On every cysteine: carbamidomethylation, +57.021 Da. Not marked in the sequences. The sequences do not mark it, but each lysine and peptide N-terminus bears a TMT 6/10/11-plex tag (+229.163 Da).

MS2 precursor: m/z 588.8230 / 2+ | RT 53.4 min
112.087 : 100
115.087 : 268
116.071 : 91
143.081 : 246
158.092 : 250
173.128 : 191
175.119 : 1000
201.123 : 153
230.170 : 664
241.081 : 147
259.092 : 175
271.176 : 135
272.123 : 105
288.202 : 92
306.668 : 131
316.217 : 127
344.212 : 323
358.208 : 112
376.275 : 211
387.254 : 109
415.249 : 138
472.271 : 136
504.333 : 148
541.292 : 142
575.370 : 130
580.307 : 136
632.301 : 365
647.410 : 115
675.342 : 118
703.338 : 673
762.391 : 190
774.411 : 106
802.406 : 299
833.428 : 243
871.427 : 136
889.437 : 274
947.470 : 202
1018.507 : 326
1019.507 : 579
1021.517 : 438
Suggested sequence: NAGCAVSLR - confident
Mods: only the fixed ones
Formula: C45[13C]4H86N15[15N]O15S
Precursor mass error: +2.6 ppm
Matched intensity: 64%
Bond coverage: 8 of 8
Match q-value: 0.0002
Order not shown by the fragments: none
Peak identities:
R-NH3 immonium	112.087
y1-NH3	158.092
int(SL-CO)	173.128
y1	175.119
int(SL)	201.123
whole tag	230.170
y2-NH3	271.176
y2	288.202
a1	316.217
b1	344.212
y3-NH3	358.208
a2	387.254
b2	415.249
b3	472.271
parent-NH3++	580.307
b4	632.301
a5	675.342
b5	703.338
y7	762.391
a6	774.411
b6	802.406
y8	833.428
b7-H2O	871.427
b7	889.437

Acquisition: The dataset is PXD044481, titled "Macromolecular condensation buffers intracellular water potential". Origin (species): Mus musculus. Recorded for this sample: material: primary lung fibroblasts; tmt channels: control, hypoosmotic, hyperosmotic, low temperature, high temperature (duplicates) mixed in one run. Protease for the digest: trypsin. Spectra from Q Exactive, fragmentation method HCD.